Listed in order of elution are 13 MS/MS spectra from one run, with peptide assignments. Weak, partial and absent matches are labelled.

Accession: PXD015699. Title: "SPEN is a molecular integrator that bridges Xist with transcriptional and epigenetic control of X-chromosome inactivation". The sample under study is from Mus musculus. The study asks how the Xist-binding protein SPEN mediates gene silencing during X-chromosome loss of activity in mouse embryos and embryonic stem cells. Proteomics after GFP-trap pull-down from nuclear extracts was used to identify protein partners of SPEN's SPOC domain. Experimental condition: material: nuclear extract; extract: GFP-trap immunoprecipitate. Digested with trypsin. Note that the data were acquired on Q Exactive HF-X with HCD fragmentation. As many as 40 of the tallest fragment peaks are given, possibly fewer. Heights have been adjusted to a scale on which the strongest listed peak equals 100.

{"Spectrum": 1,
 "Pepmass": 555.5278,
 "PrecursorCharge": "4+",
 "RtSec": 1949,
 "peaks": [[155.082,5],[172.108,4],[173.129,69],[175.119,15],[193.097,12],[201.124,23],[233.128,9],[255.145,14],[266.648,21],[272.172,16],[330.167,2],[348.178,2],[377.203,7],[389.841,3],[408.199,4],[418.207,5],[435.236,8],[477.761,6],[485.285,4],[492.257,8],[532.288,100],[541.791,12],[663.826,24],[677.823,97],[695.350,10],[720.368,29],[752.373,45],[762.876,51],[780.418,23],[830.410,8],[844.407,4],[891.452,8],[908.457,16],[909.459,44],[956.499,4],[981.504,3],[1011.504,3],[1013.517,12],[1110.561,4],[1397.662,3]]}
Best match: RGNMPQR[+28.0313]GGGGGSGGIGYPYPR
Probability: 15%
Alternative assignments: R[+28.0313]GNMPQRGGGGGSGGIGYPYPR - 15%
Annotated peaks for the leading candidate: 175.119 -> y1 | 272.172 -> y2 | 435.236 -> y3 | 532.288 -> y4 | 266.648 -> y4++ | 695.350 -> y5 | 348.178 -> y5++ | 752.373 -> y6 | 677.823 -> b15++ | 762.876 -> b17++ | 844.407 -> b18++ | 255.145 -> y2-NH3 | 418.207 -> y3-NH3 | 908.457 -> b8-NH3

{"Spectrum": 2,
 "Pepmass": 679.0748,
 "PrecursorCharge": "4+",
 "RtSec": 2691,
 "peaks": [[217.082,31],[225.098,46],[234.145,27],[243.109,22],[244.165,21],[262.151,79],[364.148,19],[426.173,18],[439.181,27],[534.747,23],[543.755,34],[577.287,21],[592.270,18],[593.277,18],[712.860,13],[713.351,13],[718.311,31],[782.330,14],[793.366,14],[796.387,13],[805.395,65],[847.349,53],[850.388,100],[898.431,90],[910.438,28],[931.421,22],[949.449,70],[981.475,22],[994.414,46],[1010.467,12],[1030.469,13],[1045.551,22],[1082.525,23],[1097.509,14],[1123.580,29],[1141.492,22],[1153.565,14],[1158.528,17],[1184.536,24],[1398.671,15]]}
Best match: AEKQVDTEEAGMVTAATASNVKAS[+79.9663]PK
Probability: 80%
Alternative assignments: AEKQVDTEEAGMVTAATAS[+79.9663]NVKASPK - 5%
Source protein: PC4 and SFRS1-interacting protein (Psip1, Q99JF8)
Annotated peaks for the leading candidate: 244.165 -> y2 | 910.438 -> y8 | 981.475 -> y9 | 1082.525 -> y10 | 1153.565 -> y11 | 577.287 -> y11++ | 712.860 -> y14++ | 1030.469 -> b9 | 1158.528 -> b11 | 593.277 -> y5-NH3 | 805.395 -> y7-H2O | 898.431 -> y18-NH3++ | 1184.536 -> y23-NH3++ | 1141.492 -> b11-NH3

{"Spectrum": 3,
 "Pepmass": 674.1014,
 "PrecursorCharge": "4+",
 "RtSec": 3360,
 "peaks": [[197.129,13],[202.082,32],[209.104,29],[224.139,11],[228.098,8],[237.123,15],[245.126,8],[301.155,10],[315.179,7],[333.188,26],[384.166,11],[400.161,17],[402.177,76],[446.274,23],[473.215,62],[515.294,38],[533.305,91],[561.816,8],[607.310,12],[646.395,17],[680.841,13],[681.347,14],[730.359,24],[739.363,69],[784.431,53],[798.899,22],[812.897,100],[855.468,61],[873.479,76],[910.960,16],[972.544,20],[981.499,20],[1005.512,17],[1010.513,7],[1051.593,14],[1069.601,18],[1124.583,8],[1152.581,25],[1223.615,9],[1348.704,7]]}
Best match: TYHAPAQQLTHTQFPVAS[-18.0106]SISLASR
Probability: 20%
Alternative assignments: TYHAPAQQLTHTQFPVASS[-18.0106]ISLASR - 20%
Annotated peaks for the leading candidate: 333.188 -> y3 | 446.274 -> y4 | 533.305 -> y5 | 646.395 -> y6 | 873.479 -> y9 | 972.544 -> y10 | 1069.601 -> y11 | 402.177 -> b3 | 473.215 -> b4 | 1010.513 -> b9 | 739.363 -> b13++ | 812.897 -> b14++ | 910.960 -> b16++ | 245.126 -> y2-NH3 | 315.179 -> y3-H2O | 515.294 -> y5-H2O | 784.431 -> y8-H2O | 855.468 -> y9-H2O | 1051.593 -> y11-H2O | 384.166 -> b3-H2O | 730.359 -> b13-H2O++ | 237.123 -> a2 | 197.129 -> internal PV | 209.104 -> internal HA | 228.098 -> internal AS[-18.0106]S

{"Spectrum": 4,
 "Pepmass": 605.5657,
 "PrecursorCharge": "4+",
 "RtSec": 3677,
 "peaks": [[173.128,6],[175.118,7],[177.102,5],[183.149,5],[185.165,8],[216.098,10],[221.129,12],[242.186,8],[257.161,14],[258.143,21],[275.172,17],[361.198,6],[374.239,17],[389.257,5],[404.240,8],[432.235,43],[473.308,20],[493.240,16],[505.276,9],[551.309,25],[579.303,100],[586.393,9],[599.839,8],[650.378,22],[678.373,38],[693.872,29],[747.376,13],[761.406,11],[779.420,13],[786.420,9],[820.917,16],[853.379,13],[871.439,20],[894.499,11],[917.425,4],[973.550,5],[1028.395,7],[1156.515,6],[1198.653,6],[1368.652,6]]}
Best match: RGFAFVTFDD[-18.0106]HDTVDKIVVQK
Probability: 20%
Alternative assignments: RGFAFVTFD[-18.0106]DHDTVDKIVVQK - 20%; RGFAFVTFDDHD[-18.0106]TVDKIVVQK - 20%; RGFAFVTFDDHDTVD[-18.0106]KIVVQK - 20%
Annotated peaks for the leading candidate: 275.172 -> y2 | 374.239 -> y3 | 473.308 -> y4 | 586.393 -> y5 | 747.376 -> y13++ | 820.917 -> y14++ | 871.439 -> y15++ | 361.198 -> b3 | 432.235 -> b4 | 579.303 -> b5 | 678.373 -> b6 | 779.420 -> b7 | 853.379 -> b15++ | 917.425 -> b16++ | 257.161 -> y2-H2O | 258.143 -> y2-NH3 | 761.406 -> b7-H2O | 404.240 -> a4 | 551.309 -> a5 | 650.378 -> a6 | 242.186 -> internal KI

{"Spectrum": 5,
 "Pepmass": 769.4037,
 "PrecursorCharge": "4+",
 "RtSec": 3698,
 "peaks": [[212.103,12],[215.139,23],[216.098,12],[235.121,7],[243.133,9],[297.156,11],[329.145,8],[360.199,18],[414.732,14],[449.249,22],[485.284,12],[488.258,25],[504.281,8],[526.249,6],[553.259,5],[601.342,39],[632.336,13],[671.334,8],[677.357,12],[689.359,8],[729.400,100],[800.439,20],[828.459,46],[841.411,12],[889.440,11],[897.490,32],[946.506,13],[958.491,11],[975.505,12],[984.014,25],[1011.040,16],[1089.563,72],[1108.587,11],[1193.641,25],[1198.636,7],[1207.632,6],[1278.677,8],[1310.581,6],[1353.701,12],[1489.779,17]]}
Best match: SATNTTLPHMLMSQR[+14.0157]VIAPNPAQLQGQR
Probability: 30%
Annotated peaks: 360.199 -> y3 | 488.258 -> y4 | 601.342 -> y5 | 729.400 -> y6 | 800.439 -> y7 | 897.490 -> y8 | 449.249 -> y8++ | 1108.587 -> y10 | 1193.641 -> y21++ | 984.014 -> b18++ | 1089.563 -> b20++ | 671.334 -> b7-H2O | 975.505 -> b18-NH3++ | 212.103 -> internal PN | 215.139 -> internal TL | 216.098 -> internal TN | 235.121 -> internal PH | 297.156 -> internal PAQ | 485.284 -> internal SQR[+14.0157]V

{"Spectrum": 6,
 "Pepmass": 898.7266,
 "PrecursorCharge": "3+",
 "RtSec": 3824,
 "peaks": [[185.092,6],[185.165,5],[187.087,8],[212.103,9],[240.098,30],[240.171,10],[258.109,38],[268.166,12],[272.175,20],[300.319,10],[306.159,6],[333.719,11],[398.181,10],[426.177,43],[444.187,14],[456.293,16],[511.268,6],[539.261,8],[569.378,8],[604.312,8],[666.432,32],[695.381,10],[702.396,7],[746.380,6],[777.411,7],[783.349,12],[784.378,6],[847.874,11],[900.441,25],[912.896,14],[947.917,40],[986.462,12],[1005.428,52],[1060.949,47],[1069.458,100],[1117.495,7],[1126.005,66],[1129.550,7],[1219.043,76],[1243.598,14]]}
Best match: EQWIQDAEECD[-18.0106]RAGSVATCQAVM[+15.9949]R
Probability: 15%
Alternative assignments: EQWIQDAEECDRAGS[-18.0106]VATCQAVM[+15.9949]R - 10%; EQWIQDAEECDRAGSVAT[-18.0106]CQAVM[+15.9949]R - 10%
Annotated peaks for the leading candidate: 783.349 -> y15++ | 847.874 -> y16++ | 947.917 -> y18++ | 1005.428 -> y19++ | 1069.458 -> y20++ | 1126.005 -> y21++ | 1219.043 -> y22++ | 258.109 -> b2 | 444.187 -> b3 | 1060.949 -> y20-NH3++ | 1117.495 -> y21-NH3++ | 240.098 -> b2-H2O | 426.177 -> b3-H2O | 539.261 -> b4-H2O

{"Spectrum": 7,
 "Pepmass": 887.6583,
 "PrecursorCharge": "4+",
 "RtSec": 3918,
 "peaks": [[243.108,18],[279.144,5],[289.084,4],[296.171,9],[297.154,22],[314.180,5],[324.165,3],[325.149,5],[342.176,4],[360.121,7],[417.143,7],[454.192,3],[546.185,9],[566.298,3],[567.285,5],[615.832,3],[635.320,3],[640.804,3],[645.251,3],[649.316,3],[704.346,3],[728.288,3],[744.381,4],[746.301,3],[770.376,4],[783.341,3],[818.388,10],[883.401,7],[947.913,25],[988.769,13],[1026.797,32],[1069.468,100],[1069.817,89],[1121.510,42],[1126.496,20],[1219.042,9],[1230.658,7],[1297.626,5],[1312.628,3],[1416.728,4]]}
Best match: ANGVEINREQWIQDAEECD[-18.0106]RAGSVATCQAVM[+15.9949]R
Probability: 10%
Alternative assignments: ANGVEINREQWIQDAEECDRAGS[-18.0106]VATCQAVM[+15.9949]R - 10%; ANGVEINREQWIQDAEECDRAGSVAT[-18.0106]CQAVM[+15.9949]R - 5%
Annotated peaks for the leading candidate: 783.341 -> y15++ | 947.913 -> y18++ | 1069.468 -> y20++ | 1219.042 -> y22++ | 988.769 -> y26+++ | 1121.510 -> y30+++ | 243.108 -> b3 | 342.176 -> b4 | 1297.626 -> b11 | 649.316 -> b11++ | 324.165 -> b4-H2O | 325.149 -> b4-NH3 | 454.192 -> b5-NH3 | 566.298 -> b6-H2O | 567.285 -> b6-NH3 | 640.804 -> b11-NH3++ | 818.388 -> b14-H2O++ | 314.180 -> a4 | 883.401 -> parent-NH3++++

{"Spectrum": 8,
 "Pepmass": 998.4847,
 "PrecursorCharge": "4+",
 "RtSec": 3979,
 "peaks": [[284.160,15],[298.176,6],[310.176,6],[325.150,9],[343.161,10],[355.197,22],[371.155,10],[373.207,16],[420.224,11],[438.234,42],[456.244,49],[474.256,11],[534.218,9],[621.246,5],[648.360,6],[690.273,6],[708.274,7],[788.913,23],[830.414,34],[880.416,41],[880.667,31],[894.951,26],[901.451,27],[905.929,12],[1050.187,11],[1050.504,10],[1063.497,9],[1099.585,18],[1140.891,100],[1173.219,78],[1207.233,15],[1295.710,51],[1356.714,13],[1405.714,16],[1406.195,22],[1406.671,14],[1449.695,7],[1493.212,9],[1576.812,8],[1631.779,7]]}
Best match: ASLTTPGSEYSSPSVISVSKGS[+79.9663]PDGSHPVVVAPYSGGPPR
Probability: 30%
Alternative assignments: ASLTTPGSEYSSPSVIS[+79.9663]VSKGSPDGSHPVVVAPYSGGPPR - 10%; ASLTTPGSEY[+79.9663]SSPSVISVSKGSPDGSHPVVVAPYSGGPPR - 10%; ASLTTPGSEYSSPSVISVS[+79.9663]KGSPDGSHPVVVAPYSGGPPR - 10%
Annotated peaks for the leading candidate: 830.414 -> y8 | 901.451 -> y9 | 1099.585 -> y11 | 1295.710 -> y13 | 648.360 -> y13++ | 1576.812 -> y16 | 788.913 -> y16++ | 894.951 -> y18++ | 1405.714 -> y28++ | 1173.219 -> y35+++ | 373.207 -> b4 | 474.256 -> b5 | 1356.714 -> y28-H3PO4++ | 355.197 -> b4-H2O | 456.244 -> b5-H2O | 284.160 -> internal PSV | 343.161 -> internal TPGS | 371.155 -> internal PGSE | 534.218 -> internal PGSEY | 621.246 -> internal PGSEYS

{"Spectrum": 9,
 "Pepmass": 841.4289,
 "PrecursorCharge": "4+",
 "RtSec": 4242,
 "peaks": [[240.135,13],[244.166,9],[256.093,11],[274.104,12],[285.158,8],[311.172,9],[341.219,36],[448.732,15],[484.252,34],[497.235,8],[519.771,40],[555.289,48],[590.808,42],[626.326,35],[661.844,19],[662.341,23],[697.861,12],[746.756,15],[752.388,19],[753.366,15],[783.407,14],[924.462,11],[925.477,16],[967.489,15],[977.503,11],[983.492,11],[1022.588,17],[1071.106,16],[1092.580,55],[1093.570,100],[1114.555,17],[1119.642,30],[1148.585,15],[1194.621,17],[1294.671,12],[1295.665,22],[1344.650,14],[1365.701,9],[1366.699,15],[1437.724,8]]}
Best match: LAQQQANAAAAAAAAAATATSTAATTPAAAAQQN[+0.9840]PPK
Probability: 55%
Alternative assignments: LAQQQANAAAAAAAAAATATSTAATTPAAAAQ[+0.9840]QNPPK - 15%; LAQQQANAAAAAAAAAATATSTAATTPAAAAQQ[+0.9840]NPPK - 15%
Source protein: F-box-like/WD repeat-containing protein TBL1X (Tbl1x, Q9QXE7)
Annotated peaks for the leading candidate: 244.166 -> y2 | 341.219 -> y3 | 783.407 -> y7 | 925.477 -> y9 | 1093.570 -> y11 | 1194.621 -> y12 | 1295.665 -> y13 | 1366.699 -> y14 | 1437.724 -> y15 | 967.489 -> b10 | 240.135 -> internal PAA | 285.158 -> internal AAAA | 311.172 -> internal PAAA

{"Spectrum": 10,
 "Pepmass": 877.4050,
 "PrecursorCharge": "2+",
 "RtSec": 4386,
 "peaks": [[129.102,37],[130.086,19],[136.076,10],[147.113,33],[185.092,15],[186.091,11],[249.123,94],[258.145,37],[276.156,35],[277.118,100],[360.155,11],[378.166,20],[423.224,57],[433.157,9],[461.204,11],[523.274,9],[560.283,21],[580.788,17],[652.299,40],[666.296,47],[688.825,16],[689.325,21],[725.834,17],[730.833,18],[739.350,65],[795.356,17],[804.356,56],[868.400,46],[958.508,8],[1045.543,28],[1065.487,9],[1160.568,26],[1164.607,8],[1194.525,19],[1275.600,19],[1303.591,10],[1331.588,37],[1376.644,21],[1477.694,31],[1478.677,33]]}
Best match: FETTDDSLREHFEK
Probability: 99%
Annotated peaks: 147.113 -> y1 | 276.156 -> y2 | 423.224 -> y3 | 560.283 -> y4 | 689.325 -> y5 | 958.508 -> y7 | 1045.543 -> y8 | 523.274 -> y8++ | 1160.568 -> y9 | 580.788 -> y9++ | 1275.600 -> y10 | 1376.644 -> y11 | 688.825 -> y11++ | 1477.694 -> y12 | 739.350 -> y12++ | 277.118 -> b2 | 378.166 -> b3 | 1065.487 -> b9 | 1194.525 -> b10 | 1331.588 -> b11 | 666.296 -> b11++ | 804.356 -> b13++ | 129.102 -> y1-H2O | 130.086 -> y1-NH3 | 258.145 -> y2-H2O | 360.155 -> b3-H2O | 461.204 -> b4-H2O | 249.123 -> a2 | 1303.591 -> a11 | 868.400 -> parent-H2O++ | 433.157 -> internal TTDD

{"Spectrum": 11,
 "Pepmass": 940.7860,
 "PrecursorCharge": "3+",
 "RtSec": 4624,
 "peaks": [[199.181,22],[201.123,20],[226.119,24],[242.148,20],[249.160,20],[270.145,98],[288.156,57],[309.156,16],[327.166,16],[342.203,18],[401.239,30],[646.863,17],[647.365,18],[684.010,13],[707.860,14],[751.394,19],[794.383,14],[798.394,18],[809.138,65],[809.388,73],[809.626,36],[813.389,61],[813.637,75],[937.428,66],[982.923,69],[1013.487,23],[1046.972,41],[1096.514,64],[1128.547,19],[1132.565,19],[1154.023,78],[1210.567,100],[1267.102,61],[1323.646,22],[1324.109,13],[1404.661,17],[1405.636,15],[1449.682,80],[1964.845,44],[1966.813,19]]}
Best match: no peptide assigned

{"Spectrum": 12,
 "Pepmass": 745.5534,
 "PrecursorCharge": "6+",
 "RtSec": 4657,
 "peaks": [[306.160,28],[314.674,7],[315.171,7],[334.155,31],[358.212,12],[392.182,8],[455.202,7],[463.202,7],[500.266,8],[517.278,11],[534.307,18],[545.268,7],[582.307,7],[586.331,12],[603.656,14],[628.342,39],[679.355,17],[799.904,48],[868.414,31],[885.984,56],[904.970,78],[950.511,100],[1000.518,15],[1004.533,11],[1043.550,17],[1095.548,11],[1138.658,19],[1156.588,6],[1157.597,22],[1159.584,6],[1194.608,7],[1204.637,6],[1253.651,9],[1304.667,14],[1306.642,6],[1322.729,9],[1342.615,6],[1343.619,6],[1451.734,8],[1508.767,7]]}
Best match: GYPHWPARIDDIADGAVKPPPNKYPIFFFGTHETAFLGPK as its M+1 isotope
Probability: 55%
Annotated peaks: 500.266 -> y9++ | 1157.597 -> y11 | 1304.667 -> y12 | 1451.734 -> y13 | 799.904 -> y14++ | 904.970 -> y16++ | 603.656 -> y16+++ | 1204.637 -> y21++ | 455.202 -> b4 | 868.414 -> b16++ | 1508.767 -> b27++ | 358.212 -> y7-H2O++ | 534.307 -> internal PPPNK

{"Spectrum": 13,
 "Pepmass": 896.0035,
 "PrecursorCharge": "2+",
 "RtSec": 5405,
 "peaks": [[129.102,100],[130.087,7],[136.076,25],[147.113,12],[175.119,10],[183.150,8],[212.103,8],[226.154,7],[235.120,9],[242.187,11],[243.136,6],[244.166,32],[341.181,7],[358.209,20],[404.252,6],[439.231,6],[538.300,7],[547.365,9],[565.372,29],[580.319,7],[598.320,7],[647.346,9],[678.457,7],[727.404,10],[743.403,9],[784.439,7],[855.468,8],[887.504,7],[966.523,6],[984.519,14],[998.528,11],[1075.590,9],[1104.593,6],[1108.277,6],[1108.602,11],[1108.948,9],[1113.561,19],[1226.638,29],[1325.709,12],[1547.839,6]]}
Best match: [-18.0106]-ELIKVLEEANQAINPK
Probability: 65%
Annotated peaks: 147.113 -> y1 | 244.166 -> y2 | 358.209 -> y3 | 784.439 -> y7 | 855.468 -> y8 | 984.519 -> y9 | 1113.561 -> y10 | 1226.638 -> y11 | 1325.709 -> y12 | 727.404 -> y13++ | 565.372 -> b5 | 678.457 -> b6 | 1547.839 -> b14 | 129.102 -> y1-H2O | 130.087 -> y1-NH3 | 226.154 -> y2-H2O | 341.181 -> y3-NH3 | 547.365 -> b5-H2O | 1104.593 -> b10-NH3 | 212.103 -> internal NP | 242.187 -> internal IK | 243.136 -> internal LE